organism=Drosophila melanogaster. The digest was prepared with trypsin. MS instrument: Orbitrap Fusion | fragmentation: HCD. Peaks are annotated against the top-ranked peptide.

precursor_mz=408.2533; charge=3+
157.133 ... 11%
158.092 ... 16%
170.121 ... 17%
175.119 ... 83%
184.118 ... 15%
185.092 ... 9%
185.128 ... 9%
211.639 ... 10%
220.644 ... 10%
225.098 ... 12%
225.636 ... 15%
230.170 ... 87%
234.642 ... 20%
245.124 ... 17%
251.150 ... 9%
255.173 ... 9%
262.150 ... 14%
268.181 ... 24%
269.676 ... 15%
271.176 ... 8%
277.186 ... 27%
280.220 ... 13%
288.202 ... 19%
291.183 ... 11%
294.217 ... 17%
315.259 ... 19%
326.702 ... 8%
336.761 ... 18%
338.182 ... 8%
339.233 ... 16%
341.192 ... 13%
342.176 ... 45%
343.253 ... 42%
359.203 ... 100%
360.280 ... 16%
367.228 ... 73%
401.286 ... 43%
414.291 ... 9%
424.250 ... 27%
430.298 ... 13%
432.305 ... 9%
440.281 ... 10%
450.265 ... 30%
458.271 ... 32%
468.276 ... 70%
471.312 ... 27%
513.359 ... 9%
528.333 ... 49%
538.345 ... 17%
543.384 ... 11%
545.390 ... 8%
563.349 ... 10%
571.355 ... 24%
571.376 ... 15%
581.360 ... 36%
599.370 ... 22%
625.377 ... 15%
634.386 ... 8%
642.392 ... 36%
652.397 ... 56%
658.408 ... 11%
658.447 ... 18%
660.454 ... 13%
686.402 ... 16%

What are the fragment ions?
175.119: y1 +R, 262.150: y2 +S, 359.203: y3 +P, 458.271: y4 +V, 571.355: y5 +L, 642.392: y6 +A, 367.228: b1 +(+229.16)-H, 184.118: b1^2+, 468.276: b2 +T, 234.642: b2^2+, 581.360: b3 +L, 291.183: b3^2+, 652.397: b4 +A, 326.702: b4^2+, 158.092: y1-NH3, 245.124: y2-NH3, 341.192: y3-H2O, 342.176: y3-NH3, 450.265: b2-H2O, 225.636: b2-H2O^2+, 563.349: b3-H2O, 634.386: b4-H2O, 339.233: a1, 440.281: a2, 157.133: int. LA-CO, 185.092: int. PS, 185.128: int. LA, 230.170: cleaved tag

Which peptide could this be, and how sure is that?
(+229.16)-HTLALVPSR (0.99)

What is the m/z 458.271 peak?
m/z 458.271 represents y4, namely the last 4 residues (VPSR), charge 1+.

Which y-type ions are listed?
y1, y2, y3, y4, y5 and y6.

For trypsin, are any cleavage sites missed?
There are none.

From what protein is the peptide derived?
HECT and RLD domain containing E3 ubiquitin ligase 4, isoform C (Herc4, E8NHA2), residues 318 to 326.